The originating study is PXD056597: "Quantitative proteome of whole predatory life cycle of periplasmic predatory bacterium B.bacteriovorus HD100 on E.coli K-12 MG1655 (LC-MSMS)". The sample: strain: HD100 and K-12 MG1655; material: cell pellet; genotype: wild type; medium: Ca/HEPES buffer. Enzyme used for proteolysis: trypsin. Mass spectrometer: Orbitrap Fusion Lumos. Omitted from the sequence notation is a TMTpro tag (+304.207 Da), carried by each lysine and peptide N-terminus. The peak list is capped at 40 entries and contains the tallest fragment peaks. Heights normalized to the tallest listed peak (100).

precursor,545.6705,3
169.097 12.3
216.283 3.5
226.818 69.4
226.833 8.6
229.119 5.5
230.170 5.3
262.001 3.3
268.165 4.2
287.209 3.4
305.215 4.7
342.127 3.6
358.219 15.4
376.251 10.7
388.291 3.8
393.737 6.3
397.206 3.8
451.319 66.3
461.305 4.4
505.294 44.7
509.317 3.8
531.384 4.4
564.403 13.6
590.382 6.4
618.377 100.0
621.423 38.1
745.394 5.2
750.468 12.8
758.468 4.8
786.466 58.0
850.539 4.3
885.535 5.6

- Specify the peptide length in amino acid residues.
  10 residues.

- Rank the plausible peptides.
  AEIPAVEGLK
P(correct): 99%

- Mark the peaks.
  int PA at 169.10; int VE at 229.12; int PAV at 268.17; cleaved tag at 305.22; b1+ at 376.25; int PAVE at 397.21; y1+ at 451.32; b2+ at 505.29; y7++ at 509.32; y2+ at 564.40; a3+ at 590.38; b3+ at 618.38; y3+ at 621.42; y4+ at 750.47; a5+ at 758.47; b5+ at 786.47; b6+ at 885.54